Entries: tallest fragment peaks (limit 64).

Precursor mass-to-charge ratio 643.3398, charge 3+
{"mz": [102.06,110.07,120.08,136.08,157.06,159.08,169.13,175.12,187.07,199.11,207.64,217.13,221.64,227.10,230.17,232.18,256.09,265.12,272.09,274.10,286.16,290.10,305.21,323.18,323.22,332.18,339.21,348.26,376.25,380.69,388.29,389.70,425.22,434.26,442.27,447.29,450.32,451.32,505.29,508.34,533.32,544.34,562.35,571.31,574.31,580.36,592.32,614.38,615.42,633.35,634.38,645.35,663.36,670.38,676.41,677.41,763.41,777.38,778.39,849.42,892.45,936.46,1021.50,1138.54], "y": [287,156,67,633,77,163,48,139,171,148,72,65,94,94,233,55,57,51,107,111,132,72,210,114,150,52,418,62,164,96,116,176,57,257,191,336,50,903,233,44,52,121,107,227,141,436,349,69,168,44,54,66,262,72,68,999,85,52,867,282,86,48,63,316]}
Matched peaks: 451.32 [y1 +K[TMTpro]]; 580.36 [y2 +E]; 677.41 [y3 +P]; 339.21 [y3++]; 434.26 [b1 +[TMTpro]-E]; 505.29 [b2 +A]; 592.32 [b3 +S]; 663.36 [b4 +A]; 778.39 [b5 +D]; 849.42 [b6 +A]; 936.46 [b7 +S]; 562.35 [y2-H2O]; 574.31 [b3-H2O]; 645.35 [b4-H2O]; 159.08 [internal-AS]; 187.07 [internal-AD]; 199.11 [internal-PE-CO]; 227.10 [internal-PE]; 256.09 [internal-SAD-H2O]; 272.09 [internal-SSD-H2O]; 274.10 [internal-SAD]; 290.10 [internal-SSD]; 102.06 [immonium E]; 305.21 [cleaved tag]
Best candidate: [TMTpro]-EASADASSDLPEK[TMTpro]
Posterior probability: 0.99
Alternatives: none found
Mods: a TMTpro tag on the N-terminus and a TMTpro tag on K13
Elemental formula: C69[13C]14H136N16[15N]4O31
Theoretical neutral mass: 1927.0031 Da
Explained intensity: 58%
Cleavages seen: 10 of 12
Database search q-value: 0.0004
Measured neutral mass: 1926.998 Da
Residues whose order the peaks leave open: S8-L10

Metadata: The analysed material came from Arabidopsis thaliana. Conditions of this sample: material: seedlings; medium: MS solid medium. The digestion used trypsin. Spectra were recorded on Q Exactive HF using HCD fragmentation.